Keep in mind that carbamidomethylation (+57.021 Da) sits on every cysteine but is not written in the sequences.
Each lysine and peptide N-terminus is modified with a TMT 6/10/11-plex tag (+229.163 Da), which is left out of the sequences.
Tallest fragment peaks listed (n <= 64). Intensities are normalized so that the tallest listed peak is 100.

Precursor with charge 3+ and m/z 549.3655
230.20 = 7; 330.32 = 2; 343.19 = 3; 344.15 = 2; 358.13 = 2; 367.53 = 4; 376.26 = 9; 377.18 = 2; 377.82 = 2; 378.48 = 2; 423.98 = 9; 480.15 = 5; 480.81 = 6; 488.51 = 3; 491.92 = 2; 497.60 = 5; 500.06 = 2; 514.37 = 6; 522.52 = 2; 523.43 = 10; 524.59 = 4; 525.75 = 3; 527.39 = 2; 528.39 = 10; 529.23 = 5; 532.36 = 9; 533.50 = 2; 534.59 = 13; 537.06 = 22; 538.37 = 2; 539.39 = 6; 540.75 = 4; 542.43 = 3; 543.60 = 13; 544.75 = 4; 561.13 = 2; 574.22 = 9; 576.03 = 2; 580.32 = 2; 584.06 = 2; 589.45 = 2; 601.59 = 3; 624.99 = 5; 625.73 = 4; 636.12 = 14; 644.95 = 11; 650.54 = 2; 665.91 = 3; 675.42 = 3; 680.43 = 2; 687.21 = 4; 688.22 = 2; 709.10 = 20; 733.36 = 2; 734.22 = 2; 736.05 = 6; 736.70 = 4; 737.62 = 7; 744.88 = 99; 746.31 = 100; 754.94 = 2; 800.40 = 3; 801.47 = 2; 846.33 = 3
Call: GASEIILKK
Probability correct: 0.50
Alternatives: GASEILLKK, 0.50
The I/L forms fit the peaks equally well.
Measured neutral mass: 1645.075 Da
Annotated peaks (top candidate): 376.26 = y1, 377.18 = y1 isotope, 423.98 = y3^2, 537.06 = y5^2, 543.60 = parent-H2O^3, 574.22 = b4, 601.59 = y6^2, 636.12 = b8^2 or y7-H2O^2, 644.95 = y7^2, 687.21 = b5, 688.22 = b5 isotope, 733.36 = y2, 800.40 = b6, 801.47 = b6 isotope

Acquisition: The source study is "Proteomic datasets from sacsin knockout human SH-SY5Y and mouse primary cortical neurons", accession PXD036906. The sample under study is from Mus musculus. Digestion protease: trypsin. Acquired with CID fragmentation. Expect fragment mass errors of up to 0.5 m/z.